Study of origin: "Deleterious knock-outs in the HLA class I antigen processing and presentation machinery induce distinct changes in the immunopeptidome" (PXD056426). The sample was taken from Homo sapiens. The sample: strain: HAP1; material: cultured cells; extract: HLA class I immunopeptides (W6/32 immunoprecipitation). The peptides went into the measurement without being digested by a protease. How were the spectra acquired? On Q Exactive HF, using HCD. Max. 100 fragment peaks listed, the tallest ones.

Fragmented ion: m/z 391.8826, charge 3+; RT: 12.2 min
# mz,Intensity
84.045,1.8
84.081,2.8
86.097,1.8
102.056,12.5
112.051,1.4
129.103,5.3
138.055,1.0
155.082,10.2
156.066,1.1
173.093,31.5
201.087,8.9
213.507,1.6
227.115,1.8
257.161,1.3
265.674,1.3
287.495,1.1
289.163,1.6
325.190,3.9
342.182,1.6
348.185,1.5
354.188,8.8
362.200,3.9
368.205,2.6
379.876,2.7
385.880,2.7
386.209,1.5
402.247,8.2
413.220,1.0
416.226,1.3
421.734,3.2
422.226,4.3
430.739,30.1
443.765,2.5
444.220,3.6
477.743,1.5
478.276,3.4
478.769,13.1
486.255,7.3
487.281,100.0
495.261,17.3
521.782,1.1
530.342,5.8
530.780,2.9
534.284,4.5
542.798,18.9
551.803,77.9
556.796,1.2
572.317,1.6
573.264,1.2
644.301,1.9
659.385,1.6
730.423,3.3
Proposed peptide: AESRAEKNRL
Probability: 0.99
Runners-up: -
Chemical formula: C47H84N18O17; Theoretical neutral mass: 1172.6262 Da; Precursor error: -0.2 ppm; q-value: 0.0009; Taxon: Homo sapiens; Order not fixed by the main ion series: N8-L10
Fragment annotation:
- imm. E-H2O, 84.045
- imm. K-NH3, 84.081
- imm. L/I, 86.097
- imm. E, 102.056
- a2, 173.093
- b2, 201.087
- y4-NH3 2+, 257.161
- y4 2+, 265.674
- y8 3+, 325.190
- y9 3+, 368.205
- prec-H2O 3+, 385.880
- prec-NH3 3+, 386.209
- y3, 402.247
- a4, 416.226
- y7 2+, 443.765
- b4, 444.220
- y8-H2O 2+, 478.276
- y8-NH3 2+, 478.769
- y8 2+, 487.281
- y4, 530.342
- y9-H2O 2+, 542.798
- y9 2+, 551.803
- b6, 644.301
- y5, 659.385
- y6, 730.423